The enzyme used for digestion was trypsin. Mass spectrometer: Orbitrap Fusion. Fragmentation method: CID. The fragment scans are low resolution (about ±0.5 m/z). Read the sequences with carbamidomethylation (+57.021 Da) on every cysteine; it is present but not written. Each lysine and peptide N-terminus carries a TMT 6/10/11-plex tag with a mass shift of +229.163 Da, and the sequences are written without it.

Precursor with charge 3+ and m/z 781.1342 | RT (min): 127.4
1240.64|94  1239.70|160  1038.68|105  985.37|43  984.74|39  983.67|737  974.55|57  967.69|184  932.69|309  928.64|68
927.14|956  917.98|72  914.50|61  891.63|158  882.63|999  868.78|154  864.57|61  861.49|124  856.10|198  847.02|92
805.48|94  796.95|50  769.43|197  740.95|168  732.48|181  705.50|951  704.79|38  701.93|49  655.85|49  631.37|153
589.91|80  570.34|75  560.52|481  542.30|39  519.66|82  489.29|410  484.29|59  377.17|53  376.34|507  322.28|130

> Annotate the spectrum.
376.34 -> y1 +K, 489.29 -> y2 +L, 560.52 -> y3 +A, 631.37 -> y4 +A, 732.48 -> y5 +T, 861.49 -> y6 +E, 932.69 -> y7 +A, 769.43 -> b5, 868.78 -> b6 +V, 967.69 -> b7 +V, 484.29 -> b7²⁺, 1038.68 -> b8 +A, 570.34 -> b9²⁺ +T, 655.85 -> b11²⁺ +GN, 705.50 -> b12²⁺ +V, 740.95 -> b13²⁺ +A, 805.48 -> b14²⁺ +E, 856.10 -> b15²⁺ +T, 891.63 -> b16²⁺ +A, 927.14 -> b17²⁺ +A, 983.67 -> b18²⁺ +L, 542.30 -> y3-H2O, 914.50 -> y7-H2O, 589.91 -> b10-H2O²⁺, 847.02 -> b15-H2O²⁺, 882.63 -> b16-H2O²⁺, 917.98 -> b17-H2O²⁺, 974.55 -> b18-H2O²⁺, 377.17 -> y1 iso1

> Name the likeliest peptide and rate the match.
AQQLVVVATGNVAETAALK [almost certain]

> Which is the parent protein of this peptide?
Uncharacterized protein (PAPYR_621, A0ABQ8UU19), residues 295 to 313.